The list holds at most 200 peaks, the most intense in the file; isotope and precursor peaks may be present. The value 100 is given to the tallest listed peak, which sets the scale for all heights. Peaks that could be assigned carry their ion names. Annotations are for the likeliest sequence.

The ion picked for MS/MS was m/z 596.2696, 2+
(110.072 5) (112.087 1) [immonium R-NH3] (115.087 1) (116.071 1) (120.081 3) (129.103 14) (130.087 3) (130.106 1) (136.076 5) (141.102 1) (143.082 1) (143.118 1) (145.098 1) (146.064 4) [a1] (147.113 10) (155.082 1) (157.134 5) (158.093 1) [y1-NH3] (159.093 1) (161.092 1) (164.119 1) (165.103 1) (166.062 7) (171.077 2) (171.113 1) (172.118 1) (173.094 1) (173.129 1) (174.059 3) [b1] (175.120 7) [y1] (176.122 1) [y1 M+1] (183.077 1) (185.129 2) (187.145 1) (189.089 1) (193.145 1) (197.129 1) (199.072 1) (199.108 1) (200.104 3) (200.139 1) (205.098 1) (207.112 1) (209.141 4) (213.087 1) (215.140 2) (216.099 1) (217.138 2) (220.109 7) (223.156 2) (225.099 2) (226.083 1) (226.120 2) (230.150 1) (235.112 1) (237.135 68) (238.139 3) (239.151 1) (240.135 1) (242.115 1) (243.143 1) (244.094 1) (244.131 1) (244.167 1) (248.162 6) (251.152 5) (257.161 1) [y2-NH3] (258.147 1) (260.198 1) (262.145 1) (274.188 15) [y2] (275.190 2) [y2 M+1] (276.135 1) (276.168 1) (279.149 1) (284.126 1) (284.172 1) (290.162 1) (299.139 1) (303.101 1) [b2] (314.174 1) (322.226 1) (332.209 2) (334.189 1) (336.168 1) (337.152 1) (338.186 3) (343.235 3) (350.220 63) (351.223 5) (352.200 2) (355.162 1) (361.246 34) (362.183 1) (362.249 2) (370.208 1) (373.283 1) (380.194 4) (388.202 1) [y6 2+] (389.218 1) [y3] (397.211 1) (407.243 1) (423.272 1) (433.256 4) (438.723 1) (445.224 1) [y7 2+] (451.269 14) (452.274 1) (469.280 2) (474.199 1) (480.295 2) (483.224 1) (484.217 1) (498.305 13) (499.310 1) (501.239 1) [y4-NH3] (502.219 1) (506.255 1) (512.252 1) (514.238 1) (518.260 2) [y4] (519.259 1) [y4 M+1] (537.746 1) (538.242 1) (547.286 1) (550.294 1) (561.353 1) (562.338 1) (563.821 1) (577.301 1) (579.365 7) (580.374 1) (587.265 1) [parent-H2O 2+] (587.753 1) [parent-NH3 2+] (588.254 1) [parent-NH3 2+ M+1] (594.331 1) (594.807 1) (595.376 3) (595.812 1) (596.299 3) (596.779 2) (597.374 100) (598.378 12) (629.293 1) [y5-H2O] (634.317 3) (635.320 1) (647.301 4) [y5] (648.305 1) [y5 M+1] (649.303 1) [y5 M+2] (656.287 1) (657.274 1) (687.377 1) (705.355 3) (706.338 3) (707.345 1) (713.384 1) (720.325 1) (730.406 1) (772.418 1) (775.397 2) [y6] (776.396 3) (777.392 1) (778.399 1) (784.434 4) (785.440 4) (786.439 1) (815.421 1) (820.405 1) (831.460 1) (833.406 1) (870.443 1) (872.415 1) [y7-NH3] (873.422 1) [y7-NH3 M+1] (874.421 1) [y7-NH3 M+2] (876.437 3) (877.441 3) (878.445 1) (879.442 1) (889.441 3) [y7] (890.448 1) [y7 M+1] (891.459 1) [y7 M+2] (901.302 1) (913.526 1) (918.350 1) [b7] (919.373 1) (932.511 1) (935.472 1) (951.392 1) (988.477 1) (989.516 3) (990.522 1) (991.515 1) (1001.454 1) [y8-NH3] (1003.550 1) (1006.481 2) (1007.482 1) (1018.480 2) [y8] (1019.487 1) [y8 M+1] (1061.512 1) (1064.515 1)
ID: (+42.01)-MENKEEDVR
Assignment confidence: good, 90%
PTMs: acetylation on the N-terminus
Elemental formula: C47H78N14O20S
Precursor mass error: +0.8 ppm
Explained intensity: 10%
Measured neutral mass: 1190.525 Da
Order not shown by the fragments: none

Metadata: enzyme=trypsin. Spectra were acquired by HCD fragmentation.